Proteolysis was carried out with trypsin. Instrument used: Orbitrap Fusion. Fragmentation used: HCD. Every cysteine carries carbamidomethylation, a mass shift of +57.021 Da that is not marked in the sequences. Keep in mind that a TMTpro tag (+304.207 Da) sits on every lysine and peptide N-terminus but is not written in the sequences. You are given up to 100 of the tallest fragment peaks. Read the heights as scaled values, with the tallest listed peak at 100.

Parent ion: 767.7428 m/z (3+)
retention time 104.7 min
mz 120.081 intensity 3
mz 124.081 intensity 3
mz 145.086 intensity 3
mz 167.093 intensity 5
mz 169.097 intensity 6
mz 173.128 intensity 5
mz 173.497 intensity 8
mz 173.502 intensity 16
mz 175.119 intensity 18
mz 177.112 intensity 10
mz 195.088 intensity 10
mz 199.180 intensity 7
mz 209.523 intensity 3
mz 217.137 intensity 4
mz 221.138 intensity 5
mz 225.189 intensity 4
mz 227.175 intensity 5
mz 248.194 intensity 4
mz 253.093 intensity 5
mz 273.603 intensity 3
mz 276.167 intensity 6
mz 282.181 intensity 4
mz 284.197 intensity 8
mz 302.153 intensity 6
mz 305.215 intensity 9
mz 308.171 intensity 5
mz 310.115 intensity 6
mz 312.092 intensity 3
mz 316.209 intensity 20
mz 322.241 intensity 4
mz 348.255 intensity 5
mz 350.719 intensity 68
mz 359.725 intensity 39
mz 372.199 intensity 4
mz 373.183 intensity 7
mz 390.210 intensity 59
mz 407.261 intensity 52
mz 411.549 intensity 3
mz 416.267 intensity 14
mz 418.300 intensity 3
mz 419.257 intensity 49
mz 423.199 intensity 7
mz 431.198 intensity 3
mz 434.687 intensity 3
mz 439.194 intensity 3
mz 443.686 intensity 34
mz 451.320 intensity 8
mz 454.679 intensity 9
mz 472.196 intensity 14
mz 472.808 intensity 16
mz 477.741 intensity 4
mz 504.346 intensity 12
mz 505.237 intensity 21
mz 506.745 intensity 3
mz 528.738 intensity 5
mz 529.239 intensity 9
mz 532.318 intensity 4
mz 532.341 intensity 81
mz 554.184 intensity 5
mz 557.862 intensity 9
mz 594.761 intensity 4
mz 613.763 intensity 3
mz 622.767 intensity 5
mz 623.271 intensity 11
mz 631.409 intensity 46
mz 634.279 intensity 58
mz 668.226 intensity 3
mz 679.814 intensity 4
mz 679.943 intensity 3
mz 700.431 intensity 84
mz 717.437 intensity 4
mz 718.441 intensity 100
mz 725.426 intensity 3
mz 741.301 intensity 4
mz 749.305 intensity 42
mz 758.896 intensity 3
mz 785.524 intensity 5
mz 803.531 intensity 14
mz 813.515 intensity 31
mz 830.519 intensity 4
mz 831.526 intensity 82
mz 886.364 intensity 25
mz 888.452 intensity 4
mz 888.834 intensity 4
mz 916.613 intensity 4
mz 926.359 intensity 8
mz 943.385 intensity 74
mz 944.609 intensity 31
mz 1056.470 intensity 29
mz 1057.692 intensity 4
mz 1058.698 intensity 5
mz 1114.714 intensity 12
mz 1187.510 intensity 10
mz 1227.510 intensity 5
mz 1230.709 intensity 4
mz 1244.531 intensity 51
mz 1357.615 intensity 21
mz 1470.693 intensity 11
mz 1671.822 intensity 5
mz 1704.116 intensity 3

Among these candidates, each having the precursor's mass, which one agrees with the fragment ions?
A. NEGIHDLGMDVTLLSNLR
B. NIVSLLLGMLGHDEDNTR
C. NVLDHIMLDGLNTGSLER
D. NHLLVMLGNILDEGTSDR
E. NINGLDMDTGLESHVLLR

B: NIVSLLLGMLGHDEDNTR. Matched fragment ions of the b and y series: 2 for A, 25 for B, 3 for C, 2 for D and 3 for E.

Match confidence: almost certain
Explained peaks:
- 175.12: y1
- 276.17: y2
- 390.21: y3
- 505.24: y4
- 634.28: y5
- 749.31: y6
- 886.36: y7
- 443.69: y7++
- 943.39: y8
- 472.20: y8++
- 1056.47: y9
- 528.74: y9++
- 1187.51: y10
- 1244.53: y11
- 622.77: y11++
- 1357.62: y12
- 1470.69: y13
- 419.26: b1
- 532.34: b2
- 631.41: b3
- 718.44: b4
- 831.53: b5
- 944.61: b6
- 1057.69: b7
- 1114.71: b8
- 372.20: y3-H2O
- 373.18: y3-NH3
- 926.36: y8-NH3
- 1227.51: y11-NH3
- 613.76: y11-H2O++
- 700.43: b4-H2O
- 813.52: b5-H2O
- 504.35: a2
- 803.53: a5
- 916.61: a6
- 167.09: int GH-CO
- 195.09: int GH
- 199.18: int LL-CO
- 227.18: int LL
- 253.09: int HD
- 284.20: int LLG
- 302.15: int LGM
- 308.17: int LGH
- 310.12: int GHD
- 423.20: int LGHD
- 305.22: whole tag